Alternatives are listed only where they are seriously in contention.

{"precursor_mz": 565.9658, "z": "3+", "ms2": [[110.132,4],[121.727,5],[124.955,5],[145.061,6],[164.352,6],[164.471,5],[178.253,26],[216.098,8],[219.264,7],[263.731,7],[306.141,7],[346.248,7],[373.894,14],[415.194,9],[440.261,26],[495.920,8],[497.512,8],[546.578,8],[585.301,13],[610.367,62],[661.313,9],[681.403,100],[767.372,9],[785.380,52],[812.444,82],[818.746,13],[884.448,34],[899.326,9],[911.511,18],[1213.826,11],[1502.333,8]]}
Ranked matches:
1) SGAAQGLAEVMAGLGVEK[+8.0142] | very high, 99%
PTMs: a heavy SILAC label on K18
Theoretical neutral mass: 1694.8753 Da
Mass error: +0.2 ppm
Share of listed intensity explained: 72%
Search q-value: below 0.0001
Protein: Stalled ribosome sensor GCN1 (GCN1, Q92616)
Location: 1714-1731
Organism: Homo sapiens
Order not fixed by the main ion series: S1-G2, A4-Q5, G6-L7, A8-E9, G13-L14, G15-K18
Identified fragments:
m/z 145.06: b(2)
m/z 216.10: b(3)
m/z 415.19: b(5)
m/z 440.26: y(4)
m/z 585.30: b(7)
m/z 610.37: y(6)
m/z 681.40: y(7)
m/z 767.37: b(9)-H2O
m/z 785.38: b(9)
m/z 812.44: y(8)
m/z 884.45: b(10)
m/z 911.51: y(9)

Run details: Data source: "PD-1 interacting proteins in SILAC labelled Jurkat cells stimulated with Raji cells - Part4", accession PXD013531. Sample source (organism): Homo sapiens. Recorded for this sample: strain: Jurkat T cells with heavy-labelled Raji B cells; material: PD-1-OST affinity-purified complexes from cell lysate; extract: Strep-Tactin affinity purification. The sample was digested using trypsin. Measurements were performed with Orbitrap Fusion Lumos as the instrument. The software merged each recognised isotope cluster into one peak at charge 1.